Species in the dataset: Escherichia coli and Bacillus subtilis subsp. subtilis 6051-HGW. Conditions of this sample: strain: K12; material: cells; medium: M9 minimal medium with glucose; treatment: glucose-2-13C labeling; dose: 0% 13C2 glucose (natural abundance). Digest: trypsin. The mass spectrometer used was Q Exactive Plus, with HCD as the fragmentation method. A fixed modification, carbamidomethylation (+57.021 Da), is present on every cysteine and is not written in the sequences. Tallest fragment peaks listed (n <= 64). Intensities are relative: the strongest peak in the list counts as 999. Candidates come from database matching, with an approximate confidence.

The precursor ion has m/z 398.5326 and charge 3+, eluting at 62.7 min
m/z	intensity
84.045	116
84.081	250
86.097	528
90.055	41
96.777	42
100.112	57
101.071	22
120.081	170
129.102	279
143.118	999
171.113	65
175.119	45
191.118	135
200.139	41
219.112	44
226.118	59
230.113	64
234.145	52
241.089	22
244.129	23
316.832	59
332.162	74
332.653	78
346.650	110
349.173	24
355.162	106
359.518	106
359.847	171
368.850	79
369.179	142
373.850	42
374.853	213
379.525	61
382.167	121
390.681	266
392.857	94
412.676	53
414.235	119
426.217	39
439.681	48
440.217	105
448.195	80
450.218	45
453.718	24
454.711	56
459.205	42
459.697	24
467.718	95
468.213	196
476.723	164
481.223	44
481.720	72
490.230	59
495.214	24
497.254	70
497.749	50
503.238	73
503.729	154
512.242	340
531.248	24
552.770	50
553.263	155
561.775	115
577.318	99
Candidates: unassigned